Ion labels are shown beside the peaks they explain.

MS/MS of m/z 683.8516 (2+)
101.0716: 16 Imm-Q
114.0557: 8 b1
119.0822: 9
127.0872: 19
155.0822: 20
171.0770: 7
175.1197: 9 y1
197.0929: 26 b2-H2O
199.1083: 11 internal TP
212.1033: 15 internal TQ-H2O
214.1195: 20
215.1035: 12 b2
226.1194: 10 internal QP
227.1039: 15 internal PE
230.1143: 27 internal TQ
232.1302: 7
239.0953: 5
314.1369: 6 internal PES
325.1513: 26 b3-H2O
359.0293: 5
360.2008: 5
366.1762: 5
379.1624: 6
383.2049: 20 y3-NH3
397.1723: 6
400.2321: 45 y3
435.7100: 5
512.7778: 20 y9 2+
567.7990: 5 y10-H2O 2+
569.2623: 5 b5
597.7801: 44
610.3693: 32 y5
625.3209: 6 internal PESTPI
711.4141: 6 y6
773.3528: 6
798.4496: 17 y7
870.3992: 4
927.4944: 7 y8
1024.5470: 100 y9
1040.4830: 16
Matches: {"[Acetyl]-ATQPESTPIPQR": 0.99}
Mods: acetylation on the N-terminus
Elemental formula: C58H95N17O21
Calculated monoisotopic mass: 1365.6888 Da
Precursor mass error: -0.1 ppm
Source protein: ATP-dependent 6-phosphofructokinase (Bm8557, A0A0H5S2N9)

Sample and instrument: The analysed material came from Brugia malayi. Experimental condition: material: whole worms; time: adult male; treatment: PNGase F deglycosylation in 18O water; extract: total tryptic peptides (no enrichment). enzyme=trypsin. The instrument was Q Exactive.